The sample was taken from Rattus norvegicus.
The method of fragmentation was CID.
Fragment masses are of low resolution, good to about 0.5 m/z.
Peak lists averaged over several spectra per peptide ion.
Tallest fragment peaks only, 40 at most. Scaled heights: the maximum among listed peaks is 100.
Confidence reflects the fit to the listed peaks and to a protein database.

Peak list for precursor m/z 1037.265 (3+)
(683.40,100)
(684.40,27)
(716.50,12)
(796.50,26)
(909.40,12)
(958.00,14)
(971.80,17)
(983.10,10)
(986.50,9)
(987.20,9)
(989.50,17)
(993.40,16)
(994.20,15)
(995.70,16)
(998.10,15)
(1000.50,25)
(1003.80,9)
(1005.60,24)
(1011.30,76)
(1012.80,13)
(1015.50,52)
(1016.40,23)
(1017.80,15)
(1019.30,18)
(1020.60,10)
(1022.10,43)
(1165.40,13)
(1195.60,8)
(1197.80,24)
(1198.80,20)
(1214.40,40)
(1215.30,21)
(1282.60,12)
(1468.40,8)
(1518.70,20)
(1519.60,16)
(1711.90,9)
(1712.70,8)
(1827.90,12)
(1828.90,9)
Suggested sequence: FSSAPLIPLPTAPIIPVLPQQFVPPTNVR
ID confidence: probable
Chemical formula: C149H237N35O37 | Protein match: Epithelial splicing regulatory protein 1 (Esrp1, B2RYD2) | Residues: 416-444 | Protein's organism: Rattus norvegicus | Order not fixed by the main ion series: F1-I7, P8-T11, P16-L18, P19-V23, P24-V28
Identified fragments: 683.40 y6, 684.40 y6 13C, 716.50 b7, 796.50 y14++, 909.40 y16++, 958.00 y17++, 993.40 y18++, 1005.60 b10-H2O, 1195.60 b12, 1197.80 y22++, 1214.40 b23++, 1282.60 y11, 1468.40 b28++, 1518.70 b15, 1519.60 b15 13C, 1827.90 b18, 1828.90 b18 13C